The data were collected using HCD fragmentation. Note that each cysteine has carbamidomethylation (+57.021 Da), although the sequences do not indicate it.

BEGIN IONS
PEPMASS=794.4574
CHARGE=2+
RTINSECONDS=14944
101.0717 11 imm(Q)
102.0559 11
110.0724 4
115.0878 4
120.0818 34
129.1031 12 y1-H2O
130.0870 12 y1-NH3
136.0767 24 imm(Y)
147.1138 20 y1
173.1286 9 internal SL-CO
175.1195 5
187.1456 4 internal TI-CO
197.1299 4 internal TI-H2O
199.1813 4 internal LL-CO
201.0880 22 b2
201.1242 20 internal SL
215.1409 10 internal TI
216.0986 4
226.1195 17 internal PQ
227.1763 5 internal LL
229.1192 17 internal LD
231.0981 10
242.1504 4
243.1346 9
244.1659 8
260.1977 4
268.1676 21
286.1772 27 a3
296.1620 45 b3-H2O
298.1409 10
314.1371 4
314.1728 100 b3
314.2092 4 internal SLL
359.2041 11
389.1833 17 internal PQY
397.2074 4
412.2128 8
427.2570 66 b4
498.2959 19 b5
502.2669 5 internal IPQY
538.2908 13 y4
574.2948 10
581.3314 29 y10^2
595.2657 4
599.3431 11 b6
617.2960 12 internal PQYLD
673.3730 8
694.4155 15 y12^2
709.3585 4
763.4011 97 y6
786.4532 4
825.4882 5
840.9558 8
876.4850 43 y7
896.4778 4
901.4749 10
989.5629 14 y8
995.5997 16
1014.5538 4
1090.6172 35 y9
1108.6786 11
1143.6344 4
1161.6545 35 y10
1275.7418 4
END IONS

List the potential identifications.
[+42.0106]-ASLLATIIPQYLDK
Estimated confidence: firm, 99%